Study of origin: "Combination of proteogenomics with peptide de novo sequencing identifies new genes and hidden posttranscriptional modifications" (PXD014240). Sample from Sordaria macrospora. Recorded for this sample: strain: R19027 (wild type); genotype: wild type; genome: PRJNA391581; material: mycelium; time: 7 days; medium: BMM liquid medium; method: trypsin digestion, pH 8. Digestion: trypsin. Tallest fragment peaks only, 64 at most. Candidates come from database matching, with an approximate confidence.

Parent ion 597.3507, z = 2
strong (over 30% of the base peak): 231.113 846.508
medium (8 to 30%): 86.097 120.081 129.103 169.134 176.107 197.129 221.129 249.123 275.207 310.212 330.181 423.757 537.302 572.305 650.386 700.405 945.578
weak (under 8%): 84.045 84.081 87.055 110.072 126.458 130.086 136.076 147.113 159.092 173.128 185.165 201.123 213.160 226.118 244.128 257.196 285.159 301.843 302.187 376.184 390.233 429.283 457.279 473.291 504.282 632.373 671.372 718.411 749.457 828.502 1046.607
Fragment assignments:
mz,ion
147.11,y(1) +K
275.21,y(2) +K
390.23,y(3) +D
537.30,y(4) +F
650.39,y(5) +L
749.46,y(6) +V
846.51,y(7) +P
423.76,y(7)++
945.58,y(8) +V
473.29,y(8)++
249.12,b(2) +FT
129.10,y(1)-H2O
130.09,y(1)-NH3
257.20,y(2)-H2O
632.37,y(5)-H2O
828.50,y(7)-H2O
231.11,b(2)-H2O
330.18,b(3)-H2O
221.13,a(2)
169.13,internal-VP-CO
173.13,internal-TV-CO
185.17,internal-VL-CO
197.13,internal-VP
201.12,internal-TV
213.16,internal-VL
244.13,internal-DK
310.21,internal-PVL
376.18,internal-LFD
457.28,internal-PVLF
504.28,internal-LFDK
572.31,internal-PVLFD
700.41,internal-PVLFDK
84.08,K-NH3 immonium
86.10,L/I immonium
120.08,F immonium
Peptide candidates:
1) FTVPVLFDKK (0.99)
PTMs: none
Elemental formula: C59H92N12O14
Precursor error: +1.0 ppm
Share of listed intensity explained: 92%
Taxon: Sordaria macrospora
Residues the ladder does not order: F1-T2